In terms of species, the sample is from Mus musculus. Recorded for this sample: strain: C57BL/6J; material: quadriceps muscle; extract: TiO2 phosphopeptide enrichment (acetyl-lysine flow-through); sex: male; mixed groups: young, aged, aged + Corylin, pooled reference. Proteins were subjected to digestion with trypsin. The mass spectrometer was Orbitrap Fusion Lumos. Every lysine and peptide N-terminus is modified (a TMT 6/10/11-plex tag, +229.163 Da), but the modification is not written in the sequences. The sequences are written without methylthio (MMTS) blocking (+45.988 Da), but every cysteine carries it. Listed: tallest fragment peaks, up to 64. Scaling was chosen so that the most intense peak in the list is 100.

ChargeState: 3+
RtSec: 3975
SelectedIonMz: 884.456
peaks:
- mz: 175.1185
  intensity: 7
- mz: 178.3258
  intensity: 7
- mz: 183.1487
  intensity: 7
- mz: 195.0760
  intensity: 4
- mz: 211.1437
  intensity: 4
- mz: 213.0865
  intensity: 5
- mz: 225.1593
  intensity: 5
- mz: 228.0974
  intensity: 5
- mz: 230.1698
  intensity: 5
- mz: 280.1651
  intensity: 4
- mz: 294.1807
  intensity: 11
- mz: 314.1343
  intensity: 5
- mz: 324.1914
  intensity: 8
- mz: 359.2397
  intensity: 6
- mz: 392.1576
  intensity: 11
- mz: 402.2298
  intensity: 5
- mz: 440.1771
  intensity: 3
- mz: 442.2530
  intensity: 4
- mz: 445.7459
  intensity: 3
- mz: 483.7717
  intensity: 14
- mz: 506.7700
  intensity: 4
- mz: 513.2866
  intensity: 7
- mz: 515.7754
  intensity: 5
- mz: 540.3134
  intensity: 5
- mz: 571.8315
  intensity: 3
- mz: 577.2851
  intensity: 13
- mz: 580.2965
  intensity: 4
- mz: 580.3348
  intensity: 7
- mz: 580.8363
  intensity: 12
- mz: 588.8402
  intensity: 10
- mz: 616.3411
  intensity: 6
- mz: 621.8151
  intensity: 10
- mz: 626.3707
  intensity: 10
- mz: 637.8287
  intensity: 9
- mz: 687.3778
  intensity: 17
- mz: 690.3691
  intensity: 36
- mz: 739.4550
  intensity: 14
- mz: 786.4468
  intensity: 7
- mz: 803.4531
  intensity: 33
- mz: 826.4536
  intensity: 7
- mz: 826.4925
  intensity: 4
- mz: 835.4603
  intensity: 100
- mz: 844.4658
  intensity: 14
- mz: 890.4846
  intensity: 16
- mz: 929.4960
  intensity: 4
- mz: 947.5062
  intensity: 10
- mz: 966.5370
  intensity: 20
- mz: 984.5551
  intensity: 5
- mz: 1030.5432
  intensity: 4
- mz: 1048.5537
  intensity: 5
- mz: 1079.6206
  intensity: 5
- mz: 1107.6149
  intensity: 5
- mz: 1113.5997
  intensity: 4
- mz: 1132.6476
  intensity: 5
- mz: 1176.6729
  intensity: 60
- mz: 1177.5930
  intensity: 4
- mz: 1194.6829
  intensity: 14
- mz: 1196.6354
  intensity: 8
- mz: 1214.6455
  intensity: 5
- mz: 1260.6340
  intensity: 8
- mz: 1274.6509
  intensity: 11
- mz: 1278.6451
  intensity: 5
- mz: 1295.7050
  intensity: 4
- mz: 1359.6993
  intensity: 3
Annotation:
* 175.1185 = y1
* 183.1487 = internal PL-CO
* 211.1437 = internal PL
* 230.1698 = cleaved tag
* 359.2397 = y3
* 392.1576 = internal PLT[Phospho]
* 442.2530 = y8²⁺
* 483.7717 = y9-H3PO4²⁺
* 513.2866 = b3-CH4SO
* 540.3134 = y10-H3PO4²⁺
* 577.2851 = b3
* 580.2965 = y10-H2O²⁺
* 588.8402 = y11-H3PO4²⁺
* 616.3411 = y5
* 626.3707 = b4-CH4SO
* 637.8287 = y11²⁺
* 687.3778 = y6
* 690.3691 = b4
* 739.4550 = b5-CH4SO
* 786.4468 = y7
* 803.4531 = b5
* 826.4925 = b6-CH4SO
* 890.4846 = b6
* 929.4960 = b7-H2O
* 947.5062 = b7
* 966.5370 = y9-H3PO4
* 984.5551 = b8-CH4SO
* 1030.5432 = b8-H2O
* 1048.5537 = b8
* 1079.6206 = y10-H3PO4
* 1113.5997 = b9-CH4SO
* 1176.6729 = y11-H3PO4
* 1177.5930 = b9
* 1214.6455 = b10-CH4SO
* 1260.6340 = b10-H2O
* 1274.6509 = y11
* 1278.6451 = b10
* 1359.6993 = b11-H2O
Suggested sequence: M[Oxidation]AEILSGTETVPLT[Phospho]PVAQEALR
Est. probability: 0.99
Calculated mass: 2650.3492 Da | Protein's organism: Mus musculus | Measured neutral mass: 2650.346 Da | Residues the ladder does not order: M1-E3, P12-T14, Q18-E19, A20-L21